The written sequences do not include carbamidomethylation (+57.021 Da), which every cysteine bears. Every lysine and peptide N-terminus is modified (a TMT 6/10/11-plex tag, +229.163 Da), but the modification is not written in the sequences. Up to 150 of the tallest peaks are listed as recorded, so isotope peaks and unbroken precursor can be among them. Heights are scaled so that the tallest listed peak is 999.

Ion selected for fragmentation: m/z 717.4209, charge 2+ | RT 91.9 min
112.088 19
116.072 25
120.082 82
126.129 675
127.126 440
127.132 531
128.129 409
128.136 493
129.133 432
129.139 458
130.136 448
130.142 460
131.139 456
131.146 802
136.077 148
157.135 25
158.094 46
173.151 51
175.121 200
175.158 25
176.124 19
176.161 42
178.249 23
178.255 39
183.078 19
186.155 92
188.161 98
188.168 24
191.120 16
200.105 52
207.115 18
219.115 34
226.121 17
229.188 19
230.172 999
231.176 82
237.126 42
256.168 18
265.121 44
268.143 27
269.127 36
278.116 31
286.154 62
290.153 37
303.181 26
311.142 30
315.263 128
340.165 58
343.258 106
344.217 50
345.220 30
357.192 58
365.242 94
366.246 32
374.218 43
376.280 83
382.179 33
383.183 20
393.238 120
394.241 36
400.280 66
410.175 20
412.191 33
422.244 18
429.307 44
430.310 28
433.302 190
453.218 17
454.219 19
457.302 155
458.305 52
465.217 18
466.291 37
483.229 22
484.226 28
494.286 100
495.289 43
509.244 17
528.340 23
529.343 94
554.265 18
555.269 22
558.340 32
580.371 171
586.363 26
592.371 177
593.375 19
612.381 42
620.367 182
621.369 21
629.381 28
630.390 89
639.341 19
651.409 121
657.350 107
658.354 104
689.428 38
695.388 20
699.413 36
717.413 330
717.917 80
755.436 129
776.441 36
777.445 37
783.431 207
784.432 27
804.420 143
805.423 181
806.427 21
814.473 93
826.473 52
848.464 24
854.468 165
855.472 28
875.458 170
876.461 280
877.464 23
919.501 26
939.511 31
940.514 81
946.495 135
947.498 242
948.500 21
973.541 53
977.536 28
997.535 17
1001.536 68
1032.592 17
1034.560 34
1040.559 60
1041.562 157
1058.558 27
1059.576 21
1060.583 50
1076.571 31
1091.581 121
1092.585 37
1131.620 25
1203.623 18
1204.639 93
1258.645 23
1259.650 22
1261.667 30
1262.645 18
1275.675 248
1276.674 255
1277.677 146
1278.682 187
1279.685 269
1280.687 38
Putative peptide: LGGYYAFGK
Assignment confidence: 99%
Mods: only the fixed ones; Chemical formula: C64[13C]8H106N12[15N]2O16; Theoretical neutral mass: 1432.8120 Da; Precursor mass error: +10.6 ppm; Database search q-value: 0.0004; Protein: Orn/Lys/Arg decarboxylase major region (Dhaf_0181, B8FZG6); Location: 302-310; Observed mass: 1432.827 Da
Peaks accounted for: F immonium = 120.082; tag reporter = 126.129; tag reporter = 127.126; tag reporter = 127.132; tag reporter = 128.129; tag reporter = 128.136; tag reporter = 129.133; tag reporter = 129.139; tag reporter = 130.136; tag reporter = 130.142; tag reporter = 131.139; tag reporter = 131.146; Y immonium = 136.077; intact tag = 230.172; intact tag+i = 231.176; internal-GGY = 278.116; a1 = 315.263; b1 = 343.258; y1 = 376.280; internal-YAF = 382.179; b2 = 400.280; a3 = 429.307; a3+i = 430.310; y2 = 433.302; b3 = 457.302; b3+i = 458.305; y3 = 580.371; a4 = 592.371; a4+i = 593.375; b4 = 620.367; b4+i = 621.369; y4 = 651.409; a5 = 755.436; b5 = 783.431; b5+i = 784.432; y5 = 814.473; a6 = 826.473; b6 = 854.468; b6+i = 855.472; a7 = 973.541; y6 = 977.536; b7 = 1001.536; y7 = 1034.560; b8-H2O = 1040.559; b8 = 1058.558; y8 = 1091.581; y8+i = 1092.585
Probable co-eluting peptide: YTYFAAIAQR (2+), giving y1 = 175.121; y2 = 303.181; y3 = 374.218; b2 = 494.286; y5 = 558.340; y6 = 629.381; b3 = 657.350; b4 = 804.420; b5 = 875.458; y8 = 939.511; b6 = 946.495; b7 = 1059.576

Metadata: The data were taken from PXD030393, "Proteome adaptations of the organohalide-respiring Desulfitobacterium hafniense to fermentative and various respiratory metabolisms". Sample organism: Desulfitobacterium hafniense DCB-2. The sample: strain: DCB-2; material: cells; extract: OFF-Gel peptide fraction; fraction: 12. Peptides were produced with trypsin as the protease. For these measurements the instrument was Orbitrap Fusion Lumos and fragmentation was done by HCD.